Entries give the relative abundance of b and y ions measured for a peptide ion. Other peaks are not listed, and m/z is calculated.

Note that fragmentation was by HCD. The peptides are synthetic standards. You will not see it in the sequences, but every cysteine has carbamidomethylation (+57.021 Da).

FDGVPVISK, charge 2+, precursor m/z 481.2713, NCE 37
147.1128 25 y1
234.1448 48 y2
263.1026 54 b2
320.1241 58 b3
347.2289 56 y3
446.2973 10 y4
543.3501 100 y5
699.4399 22 y7
814.4669 16 y8

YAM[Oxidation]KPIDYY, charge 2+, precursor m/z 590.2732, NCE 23
182.0812 100 y1
235.1077 26 b2
345.1445 36 y2
382.1431 15 b3
418.2046 13 b7²⁺
460.1714 6 y3
473.2230 6 y7²⁺
499.7362 63 b8²⁺
508.7415 8 y8²⁺
510.2381 6 b4
670.3083 13 y5
720.3749 21 b6
798.4033 20 y6
835.4019 56 b7
945.4387 47 y7
998.4652 58 b8
1016.4758 18 y8

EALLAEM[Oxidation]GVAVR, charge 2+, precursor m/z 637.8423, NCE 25
175.1190 15 y1
201.0870 28 b2
274.1874 6 y2
314.1711 49 b3
324.6785 1 y6²⁺
345.2245 25 y3
389.1998 2 y7²⁺
424.7184 6 y8²⁺
427.2551 13 b4
444.2929 3 y4
481.2604 21 y9²⁺
498.2922 7 b5
501.3144 17 y5
537.8024 25 y10²⁺
573.3210 2 y11²⁺
627.3348 3 b6
648.3497 20 y6
774.3702 3 b7
777.3923 54 y7
831.3917 1 b8
848.4294 100 y8
930.4601 5 b9
961.5135 42 y9
1001.4972 2 b10
1074.5975 7 y10
1100.5657 3 b11

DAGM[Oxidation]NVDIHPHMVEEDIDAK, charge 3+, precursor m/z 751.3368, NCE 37
147.1128 58 y1
187.0713 64 b2
218.1499 100 y2
244.0928 78 b3
333.1768 32 y3
446.2609 18 y4
561.2878 13 y5
593.7740 15 y10²⁺
642.3005 19 y11²⁺
819.3730 18 y7
918.4415 12 y8
1049.4819 30 y9
1066.4623 17 b10
1186.5409 17 y10
1203.5211 15 b11
1283.5936 43 y11

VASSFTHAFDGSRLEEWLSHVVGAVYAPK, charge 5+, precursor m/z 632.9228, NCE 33
147.1128 21 y1
171.1128 75 b2
244.1656 100 y2
258.1448 11 b3
315.2027 20 y3
478.2660 10 y4
520.7980 20 y10²⁺
532.2458 3 b10²⁺
564.3140 10 y11²⁺
577.3344 8 y5
648.3715 6 y6
700.0408 19 y19³⁺
705.3930 53 y7
713.8957 6 y13²⁺
730.3519 13 b7
753.3590 11 b20³⁺
787.4059 11 y21³⁺
804.4614 77 y8
811.0850 13 y22³⁺
819.4046 4 b22³⁺
856.7713 15 y23³⁺
862.0908 5 b24³⁺
890.4539 9 y24³⁺
903.5298 21 y9

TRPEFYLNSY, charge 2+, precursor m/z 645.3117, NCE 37
182.0812 58 y1
258.1561 23 b2
269.1132 35 y2
316.1635 2 b5²⁺
397.6952 3 b6²⁺
484.2514 38 b4
631.3198 65 b5
794.3832 100 b6
907.4672 36 b7
1021.5101 35 b8
1108.5422 3 b9

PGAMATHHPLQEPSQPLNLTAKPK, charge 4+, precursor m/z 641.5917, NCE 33
147.1128 3 y1
155.0815 11 b2
226.1186 15 b3
244.1656 32 y2
272.6763 1 y5²⁺
329.2183 2 y6²⁺
357.1591 5 b4
372.2605 9 y3
381.1906 4 b11³⁺
386.2398 4 y7²⁺
402.1845 9 b8²⁺
424.2047 15 b12³⁺
428.1962 4 b5
443.2976 13 y4
450.7109 2 b9²⁺
456.5557 17 b13³⁺
485.5663 13 b14³⁺
491.3082 43 y9²⁺
507.2529 13 b10²⁺
529.2439 4 b6
544.3453 37 y5
560.6035 2 b16³⁺
571.2822 30 b11²⁺
587.6683 2 y16³⁺
598.2982 1 b17³⁺
635.8035 100 b12²⁺
636.3124 68 b18³⁺
657.4294 23 y6
666.3028 13 b7
674.0071 2 b19³⁺
684.3299 9 b13²⁺
727.8459 30 b14²⁺
771.4723 63 y7
775.9305 11 y14²⁺
791.8752 63 b15²⁺
803.3617 20 b8
822.7689 2 y23³⁺
840.4016 2 b16²⁺
880.9989 4 y16²⁺
884.5564 11 y8
896.9436 3 b17²⁺
953.9651 3 b18²⁺
981.6091 43 y9
1013.4985 5 b10
1141.5571 5 b11
1196.6997 1 y11
1270.5997 11 b12
1293.7526 3 y12

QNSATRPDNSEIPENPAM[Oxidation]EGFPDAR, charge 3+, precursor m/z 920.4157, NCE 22
175.1190 1 y1
243.1088 2 b2
246.1561 9 y2
330.1408 1 b3
458.2358 20 y4
469.7055 1 y8²⁺
553.7504 23 y10²⁺
600.7656 22 b11²⁺
605.3042 3 y5
610.7719 9 y11²⁺
657.3077 32 b12²⁺
658.3267 7 b6
662.3256 8 y6
705.8340 3 b13²⁺
723.8195 100 y13²⁺
770.3553 4 b14²⁺
780.3616 7 y14²⁺
791.3682 5 y7
827.3768 11 b15²⁺
870.4064 2 b8
875.9032 1 b16²⁺
911.4218 5 b17²⁺
938.4036 6 y8
984.9395 2 b18²⁺
1009.4407 3 y9
1049.4607 2 b19²⁺
1051.4602 2 y19²⁺
1071.4813 1 b10
1077.9714 1 b20²⁺
1106.4935 19 y10
1129.5107 3 y20²⁺
1151.5056 4 b21²⁺
1180.0345 2 y21²⁺
1200.5239 7 b11
1215.5531 1 y22²⁺
1220.5365 6 y11
1257.5455 1 b23²⁺
1259.0692 2 y23²⁺
1313.6080 42 b12
1349.5791 2 y12
1446.6318 26 y13
1539.7034 2 b14
1653.7463 4 b15

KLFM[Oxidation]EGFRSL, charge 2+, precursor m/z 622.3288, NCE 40
132.1019 9 y1
219.1339 10 y2
242.1863 28 b2
375.2350 14 y3
389.2547 10 b3
428.2051 2 y7²⁺
522.3035 10 y4
579.3250 100 y5
708.3675 73 y6
722.3542 2 b6
855.4029 20 y7
1002.4713 25 y8
1115.5554 8 y9

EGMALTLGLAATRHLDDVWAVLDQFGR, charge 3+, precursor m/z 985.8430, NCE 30
175.1190 17 y1
187.0713 5 b2
318.1118 23 b3
389.1489 8 b4
502.2330 6 b5
507.2674 32 y4
735.3784 7 y6
834.4468 9 y7
905.4839 23 y8
964.4923 7 y16²⁺
1000.0109 19 y17²⁺
1035.5294 46 y18²⁺
1091.5632 25 y9
1092.0714 24 y19²⁺
1120.5822 100 y20²⁺
1177.1243 53 y21²⁺
1190.6317 22 y10
1227.6481 91 y22²⁺
1284.1901 29 y23²⁺
1305.6586 17 y11
1319.7086 18 y24²⁺

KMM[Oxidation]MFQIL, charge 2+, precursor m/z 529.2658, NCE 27
132.1019 40 y1
245.1860 29 y2
260.1427 1 b2
269.6129 1 b4²⁺
343.1472 10 b5²⁺
407.1765 29 b6²⁺
407.1781 29 b3
463.7185 4 b7²⁺
520.3130 1 y4
538.2186 22 b4
685.2870 33 b5
813.3456 100 b6
926.4297 36 b7

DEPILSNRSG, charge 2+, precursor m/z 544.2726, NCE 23
163.0713 1 y2
245.0768 9 b2
319.1725 1 y3
342.1296 4 b3
373.7114 1 y7²⁺
422.2378 100 y8²⁺
433.2154 2 y4
455.2137 4 b4
463.2405 1 b8²⁺
486.7591 1 y9²⁺
506.7565 1 b9²⁺
520.2474 12 y5
568.2977 3 b5
633.3315 14 y6
655.3297 1 b6
746.4155 3 y7
843.4683 11 y8
925.4738 1 b8

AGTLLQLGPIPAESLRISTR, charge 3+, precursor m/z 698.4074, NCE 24
175.1190 1 y1
230.1135 3 b3
343.1976 6 b4
456.2816 7 b5
565.3198 5 y10²⁺
584.3402 7 b6
670.3882 24 y12²⁺
697.4243 9 b7
698.8990 100 y13²⁺
754.4457 3 b8
755.4410 33 y14²⁺
819.4703 32 y15²⁺
876.0123 14 y16²⁺
932.5544 1 y17²⁺

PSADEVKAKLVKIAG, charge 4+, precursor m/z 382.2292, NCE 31
147.0764 49 y2
185.0921 42 b2
244.1656 4 y5²⁺
256.1292 25 b3
260.1605 17 y3
342.9060 17 y10³⁺
347.1976 12 b10³⁺
364.7551 4 y7²⁺
371.1561 100 b4
388.2554 75 y4
399.7032 5 b8²⁺
400.2737 15 y8²⁺
422.9187 14 b12³⁺
447.9415 20 y13³⁺
460.6134 9 b13³⁺
463.7507 29 b9²⁺
464.3211 64 y9²⁺
476.9522 14 y14³⁺
484.2924 7 b14³⁺
487.3239 69 y5
500.1987 67 b5
513.8553 21 y10²⁺
520.2928 8 b10²⁺
578.3766 17 y11²⁺
599.2672 15 b6
600.4079 20 y6
633.8745 19 b12²⁺
635.8901 73 y12²⁺
671.4086 25 y13²⁺
728.5029 11 y7
798.3992 8 b8
799.5400 19 y8